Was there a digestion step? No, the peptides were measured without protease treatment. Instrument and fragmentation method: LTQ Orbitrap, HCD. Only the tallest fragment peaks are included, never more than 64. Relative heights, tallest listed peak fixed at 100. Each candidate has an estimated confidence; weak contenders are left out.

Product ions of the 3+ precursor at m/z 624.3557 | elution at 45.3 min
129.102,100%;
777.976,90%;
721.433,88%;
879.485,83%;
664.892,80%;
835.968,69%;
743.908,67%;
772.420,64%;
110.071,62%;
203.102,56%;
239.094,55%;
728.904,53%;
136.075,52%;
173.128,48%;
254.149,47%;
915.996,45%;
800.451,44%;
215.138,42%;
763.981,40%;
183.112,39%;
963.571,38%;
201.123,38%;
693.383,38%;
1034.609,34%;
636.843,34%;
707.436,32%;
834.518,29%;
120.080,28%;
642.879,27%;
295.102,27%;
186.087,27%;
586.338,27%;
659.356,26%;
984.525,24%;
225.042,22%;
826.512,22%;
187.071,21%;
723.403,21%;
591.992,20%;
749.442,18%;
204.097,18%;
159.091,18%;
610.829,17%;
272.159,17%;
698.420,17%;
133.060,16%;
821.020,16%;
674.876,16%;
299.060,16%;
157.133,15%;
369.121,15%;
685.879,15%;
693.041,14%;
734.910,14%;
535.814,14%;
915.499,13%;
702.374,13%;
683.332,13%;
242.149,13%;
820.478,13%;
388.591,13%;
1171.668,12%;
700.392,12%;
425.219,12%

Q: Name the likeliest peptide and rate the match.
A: LSALSDLHAHKLRVDPV
Conf.: almost certain, 99%

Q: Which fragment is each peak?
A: y16++ = 879.485, y15++ = 835.968, y13++ = 743.908, imm(H) = 110.071, a2 = 173.128, b3-H2O = 254.149, y14++ = 800.451, y2 = 215.138, b2-H2O = 183.112, y8 = 963.571, b2 = 201.123, y9 = 1034.609, y11++ = 642.879, y10++ = 586.338, y7 = 826.512, b3 = 272.159, y6 = 698.420, y13-H2O++ = 734.910, y10 = 1171.668, b7 = 700.392

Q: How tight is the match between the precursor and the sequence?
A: By calculation the m/z is 624.3548, which means an error of +1.5 ppm.